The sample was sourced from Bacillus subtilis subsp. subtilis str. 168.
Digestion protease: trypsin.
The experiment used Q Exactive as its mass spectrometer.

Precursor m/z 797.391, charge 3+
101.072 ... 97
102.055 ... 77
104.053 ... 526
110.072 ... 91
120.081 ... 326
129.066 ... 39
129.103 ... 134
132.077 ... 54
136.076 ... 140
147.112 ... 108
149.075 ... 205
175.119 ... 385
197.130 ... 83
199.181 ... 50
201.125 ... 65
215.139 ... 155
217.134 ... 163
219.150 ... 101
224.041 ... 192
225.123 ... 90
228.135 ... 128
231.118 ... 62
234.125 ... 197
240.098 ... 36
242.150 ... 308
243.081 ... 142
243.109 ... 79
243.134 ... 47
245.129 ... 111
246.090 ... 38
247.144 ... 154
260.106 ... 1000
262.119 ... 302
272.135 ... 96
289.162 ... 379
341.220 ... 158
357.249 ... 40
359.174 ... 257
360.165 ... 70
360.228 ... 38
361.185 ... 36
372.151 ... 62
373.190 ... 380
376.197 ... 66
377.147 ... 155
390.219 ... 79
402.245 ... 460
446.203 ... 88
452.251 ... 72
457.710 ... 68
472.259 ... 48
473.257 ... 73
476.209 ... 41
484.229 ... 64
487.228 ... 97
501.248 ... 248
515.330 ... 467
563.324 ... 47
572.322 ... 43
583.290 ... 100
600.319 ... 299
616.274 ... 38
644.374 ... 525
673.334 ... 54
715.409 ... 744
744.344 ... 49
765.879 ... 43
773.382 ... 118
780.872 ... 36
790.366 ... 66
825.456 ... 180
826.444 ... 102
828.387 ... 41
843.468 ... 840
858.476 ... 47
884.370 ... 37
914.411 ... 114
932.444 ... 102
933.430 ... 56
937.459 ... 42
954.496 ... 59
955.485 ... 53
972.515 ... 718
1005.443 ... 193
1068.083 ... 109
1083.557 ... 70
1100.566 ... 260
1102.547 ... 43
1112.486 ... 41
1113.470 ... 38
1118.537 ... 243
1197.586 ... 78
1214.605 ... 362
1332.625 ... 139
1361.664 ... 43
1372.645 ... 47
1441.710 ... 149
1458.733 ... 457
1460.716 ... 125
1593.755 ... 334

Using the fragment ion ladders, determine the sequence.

The precursor's neutral mass is 2389.151 Da, given m/z 797.391 and charge 3+.

y series, C-terminal end first, starting from the mass of water plus a proton (19.018):
y1 175.119: +156.101 = R
y2 289.162: +114.043 = N
y3 402.245: +113.083 = L/I
y4 515.330: +113.085 = L/I
y5 644.374: +129.044 = E
y6 715.409: +71.035 = A
y7 843.468: +128.059 = Q
y8 972.515: +129.047 = E
y9 1100.566: +128.051 = Q
y10 1214.605: +114.039 = N
y11 1361.664: +147.059 = F
y12 1458.733: +97.069 = P
From: last y ion; to: whole peptide (MH+); difference: 931.43 = unidentified residues

b series | from N-terminus | start H+ (1.007):
b2 260.106: +259.099 = possibly C + R, or M + Q (order not shown)
b3 373.190: +113.084 = L/I
b4 501.248: +128.058 = Q
b5 600.319: +99.071 = V
b(n) 932.444: +332.125 = unidentified residues

What the steps support is [259.099]LQV[332.125]PFNQEQAELLNR; they leave the rest open. Read L as L or I.

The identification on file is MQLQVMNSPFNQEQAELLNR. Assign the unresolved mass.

Gap 259.099 -> MQ (259.099)
Gap 332.125 -> MNS (332.115)
Its calculated mass is 2389.152 Da, and the precursor gives 2389.151.

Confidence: near certain, 99%
Fragment ions:
y1	175.119
y2	289.162
y3	402.245
y4	515.330
y5	644.374
y6	715.409
y7	843.468
y8	972.515
y9	1100.566
y10	1214.605
y11	1361.664
y12	1458.733
y13++	773.382
y17+++	673.334
b2	260.106
b3	373.190
b4	501.248
b5	600.319
b8	932.444
y2-NH3	272.135
y7-H2O	825.456
y7-NH3	826.444
y8-H2O	954.496
y8-NH3	955.485
y9-NH3	1083.557
y10-NH3	1197.586
y12-NH3	1441.710
b2-NH3	243.081
b4-NH3	484.229
b5-NH3	583.290
b8-H2O	914.411
a4	473.257
a5	572.322
int EL-CO	215.139
int PF-CO	217.134
int EL-H2O	225.123
int QV	228.135
int VM	231.118
int FN-CO	234.125
int QL	242.150
int NQ	243.109
int EL	243.134
int PF	245.129
int MN	246.090
int FN	262.119
int LQV	341.220
int QVM	359.174
int NQE	372.151
int NSPF	446.203
int LQVM	472.259
int PFNQ	487.228
int PFNQE	616.274
imm(Q)	101.072
imm(E)	102.055
imm(M)	104.053
imm(F)	120.081